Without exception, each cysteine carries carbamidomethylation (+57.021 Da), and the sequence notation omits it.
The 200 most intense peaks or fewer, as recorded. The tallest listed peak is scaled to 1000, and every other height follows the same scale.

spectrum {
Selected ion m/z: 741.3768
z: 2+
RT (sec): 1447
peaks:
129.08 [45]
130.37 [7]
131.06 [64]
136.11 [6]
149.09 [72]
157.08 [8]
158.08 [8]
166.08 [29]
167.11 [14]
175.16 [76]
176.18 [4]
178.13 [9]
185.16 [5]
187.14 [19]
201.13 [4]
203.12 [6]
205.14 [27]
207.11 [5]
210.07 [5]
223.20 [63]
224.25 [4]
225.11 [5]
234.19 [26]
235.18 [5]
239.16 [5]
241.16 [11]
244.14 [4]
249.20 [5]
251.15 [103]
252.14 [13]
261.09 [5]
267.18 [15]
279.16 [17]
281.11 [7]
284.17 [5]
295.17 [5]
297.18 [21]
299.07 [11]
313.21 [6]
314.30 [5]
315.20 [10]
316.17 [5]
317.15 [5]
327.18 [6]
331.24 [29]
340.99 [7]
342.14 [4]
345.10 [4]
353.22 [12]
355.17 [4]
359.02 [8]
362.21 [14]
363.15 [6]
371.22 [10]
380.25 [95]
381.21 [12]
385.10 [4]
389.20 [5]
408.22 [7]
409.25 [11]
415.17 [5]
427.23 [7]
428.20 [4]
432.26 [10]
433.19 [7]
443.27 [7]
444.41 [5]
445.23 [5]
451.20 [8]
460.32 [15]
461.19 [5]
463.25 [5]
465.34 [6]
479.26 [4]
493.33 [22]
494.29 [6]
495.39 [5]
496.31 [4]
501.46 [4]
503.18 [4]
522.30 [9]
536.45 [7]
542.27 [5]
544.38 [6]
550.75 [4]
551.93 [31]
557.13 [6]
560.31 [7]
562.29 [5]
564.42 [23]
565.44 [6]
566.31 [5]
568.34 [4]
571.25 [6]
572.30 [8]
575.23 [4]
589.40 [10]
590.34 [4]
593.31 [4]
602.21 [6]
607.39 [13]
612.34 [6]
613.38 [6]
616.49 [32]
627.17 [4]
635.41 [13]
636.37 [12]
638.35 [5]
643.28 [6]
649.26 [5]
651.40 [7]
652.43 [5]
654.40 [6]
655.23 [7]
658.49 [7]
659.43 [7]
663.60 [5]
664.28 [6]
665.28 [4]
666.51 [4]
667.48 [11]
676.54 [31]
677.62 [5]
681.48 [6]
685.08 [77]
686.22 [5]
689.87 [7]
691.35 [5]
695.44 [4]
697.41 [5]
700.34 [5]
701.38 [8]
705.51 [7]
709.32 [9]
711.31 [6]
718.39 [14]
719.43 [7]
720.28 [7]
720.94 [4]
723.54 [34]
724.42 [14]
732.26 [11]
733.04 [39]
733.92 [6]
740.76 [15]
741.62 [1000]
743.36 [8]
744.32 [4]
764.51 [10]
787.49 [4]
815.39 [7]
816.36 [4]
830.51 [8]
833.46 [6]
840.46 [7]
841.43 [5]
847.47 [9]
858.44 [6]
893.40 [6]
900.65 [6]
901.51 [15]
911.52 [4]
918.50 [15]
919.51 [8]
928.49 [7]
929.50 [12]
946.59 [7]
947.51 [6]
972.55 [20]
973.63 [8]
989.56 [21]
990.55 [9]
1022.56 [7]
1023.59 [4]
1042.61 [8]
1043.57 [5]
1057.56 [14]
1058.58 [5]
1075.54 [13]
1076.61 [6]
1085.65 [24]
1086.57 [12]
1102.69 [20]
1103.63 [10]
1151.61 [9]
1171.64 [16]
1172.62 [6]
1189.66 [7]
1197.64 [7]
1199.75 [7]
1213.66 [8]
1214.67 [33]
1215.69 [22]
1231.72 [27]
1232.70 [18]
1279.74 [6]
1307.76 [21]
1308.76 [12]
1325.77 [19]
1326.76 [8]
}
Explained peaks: 175.16 is y1, 223.20 is a2, 251.15 is b2, 313.21 is y2-H2O, 331.24 is y2, 362.21 is b3-H2O, 380.25 is b3, 381.21 is b3 isotope, 443.27 is y3-NH3, 460.32 is y3, 461.19 is y3 isotope, 465.34 is a4, 493.33 is b4, 494.29 is b4 isotope, 551.93 is y9++, 564.42 is b5, 565.44 is b5 isotope, 572.30 is y4-NH3, 589.40 is y4, 590.34 is y4 isotope, 616.49 is y10++, 635.41 is b6, 685.08 is y11++, 700.34 is y5-H2O, 701.38 is y5-NH3, 718.39 is y5, 719.43 is y5 isotope, 764.51 is b7, 847.47 is y6, 893.40 is b8, 918.50 is y7, 919.51 is y7 isotope, 989.56 is y8, 990.55 is y8 isotope, 1022.56 is b9, 1023.59 is b9 isotope, 1102.69 is y9, 1103.63 is y9 isotope, 1151.61 is b10, 1213.66 is y10-H2O, 1231.72 is y10, 1232.70 is y10 isotope, 1307.76 is b11, 1308.76 is b11 isotope
Candidate: LHELAAEEEERR (prob. 0.99)
Mods: none; Formula: C61H100N20O23; Mass error: +8.1 ppm; Observed mass: 1480.739 Da

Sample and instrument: Sample: Trypanosoma brucei. Experimental condition: strain: procyclic form 29-13; material: mitochondrial extract; extract: streptavidin pulldown of biotinylated proteins; genotype: RESC6-TurboID, RESC14 RNAi. Peptides were produced with trypsin as the protease. Spectra were recorded on Orbitrap Fusion Lumos using HCD fragmentation. Fragment masses are of low resolution, good to about 0.5 m/z.